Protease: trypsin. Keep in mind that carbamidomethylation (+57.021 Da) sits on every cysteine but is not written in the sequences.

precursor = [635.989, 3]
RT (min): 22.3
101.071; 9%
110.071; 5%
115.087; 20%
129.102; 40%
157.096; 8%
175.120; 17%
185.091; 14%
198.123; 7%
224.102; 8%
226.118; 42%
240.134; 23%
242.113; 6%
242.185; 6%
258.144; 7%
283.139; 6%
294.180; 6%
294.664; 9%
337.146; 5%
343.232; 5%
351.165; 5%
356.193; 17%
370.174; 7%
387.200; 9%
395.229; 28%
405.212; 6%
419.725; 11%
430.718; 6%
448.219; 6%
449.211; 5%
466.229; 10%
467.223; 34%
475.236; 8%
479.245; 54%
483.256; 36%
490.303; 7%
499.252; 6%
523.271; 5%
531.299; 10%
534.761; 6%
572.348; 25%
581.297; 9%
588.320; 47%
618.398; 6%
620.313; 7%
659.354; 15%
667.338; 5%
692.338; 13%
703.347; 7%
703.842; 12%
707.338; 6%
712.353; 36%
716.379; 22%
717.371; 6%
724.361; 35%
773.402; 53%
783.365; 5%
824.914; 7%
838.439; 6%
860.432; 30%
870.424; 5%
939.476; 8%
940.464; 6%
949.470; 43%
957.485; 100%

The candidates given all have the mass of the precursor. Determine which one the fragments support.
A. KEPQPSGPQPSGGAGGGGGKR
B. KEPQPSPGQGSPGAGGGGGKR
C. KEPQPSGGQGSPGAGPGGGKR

KEPQPSGPQPSGGAGGGGGKR, listed as A.

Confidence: secure, 99%
Fragment annotation:
- 957.485: y12
- 479.245: y12++
- 773.402: y10
- 588.320: y7
- 949.470: b9
- 226.118: internal PQ
- 483.256: b4
- 712.353: y17++
- 724.361: b7
- 467.223: internal PQPSG
- 860.432: y11
- 240.134: b2-H2O
- 716.379: y9
- 175.120: y1
- 659.354: y8
- 185.091: internal PS
- 703.842: y17-NH3++
- 531.299: y6
- 466.229: b4-NH3
- 387.200: y10++
- 294.664: y7++
- 101.071: Q immonium
- 157.096: internal PS-CO
- 475.236: b9++
- 939.476: y12-H2O
- 224.102: internal PSG-H2O
- 824.914: y19++
- 620.313: y15++
- 198.123: internal PQ-CO
- 703.347: y17-H2O++
- 258.144: b2
- 370.174: internal QPSG
- 940.464: y12-NH3
- 707.338: b7-NH3
- 534.761: y13-NH3++
- 430.718: y11++
- 242.113: internal PSG
- 283.139: internal GPQ
- 667.338: b6